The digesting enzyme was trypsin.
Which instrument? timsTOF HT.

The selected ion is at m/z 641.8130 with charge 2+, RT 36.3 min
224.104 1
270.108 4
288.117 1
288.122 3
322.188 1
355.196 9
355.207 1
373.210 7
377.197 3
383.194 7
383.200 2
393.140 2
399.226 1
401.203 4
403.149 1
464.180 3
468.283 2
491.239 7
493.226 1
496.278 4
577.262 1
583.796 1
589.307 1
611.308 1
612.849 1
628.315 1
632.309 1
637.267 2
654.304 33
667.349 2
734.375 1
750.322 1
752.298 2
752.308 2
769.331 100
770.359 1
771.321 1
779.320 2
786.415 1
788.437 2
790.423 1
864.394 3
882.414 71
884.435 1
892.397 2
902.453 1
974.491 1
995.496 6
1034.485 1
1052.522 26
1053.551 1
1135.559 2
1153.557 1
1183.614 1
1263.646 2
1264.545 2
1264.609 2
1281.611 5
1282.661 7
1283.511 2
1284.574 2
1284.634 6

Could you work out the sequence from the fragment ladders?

The neutral mass is 1281.611 Da for the 2+ precursor at m/z 641.8130.

y series, read from the C-terminus, starting from water plus a proton (19.018):
y? 377.197: +358.179 = a stretch of undetermined residues
y? 491.239: +114.042 = N
y? 654.304: +163.065 = Y
y? 769.331: +115.027 = D
y? 882.414: +113.083 = L/I
y? 995.496: +113.082 = L/I
y? 1052.522: +57.026 = G
y? 1153.557: +101.035 = T
End of the y ladder to MH+: 129.06 = E

From the N-terminus, the b series, with one proton (1.007) as its origin:
b? 288.117: +287.110 = maybe T + W; order not shown
b? 401.203: +113.086 = L/I

Partial sequence: ETGLLDYN(358.179 Da). Any L could be I.

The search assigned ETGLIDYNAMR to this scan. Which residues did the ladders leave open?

358.179: AMR, 358.179 by calculation
Total: 1281.602 Da calculated, 1281.611 Da from the precursor.

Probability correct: 99%
Peak assignments: 377.197 y3; 491.239 y4; 654.304 y5; 769.331 y6; 882.414 y7; 995.496 y8; 1052.522 y9; 1153.557 y10; 288.117 b3; 401.203 b4; 752.308 y6-17; 864.394 y7-18; 1135.559 y10-18; 270.108 b3-18; 383.194 b4-18; 496.278 b5-18; 611.308 b6-18; 373.210 a4; 393.140 internal DYN; 399.226 internal GLID; 464.180 internal DYNA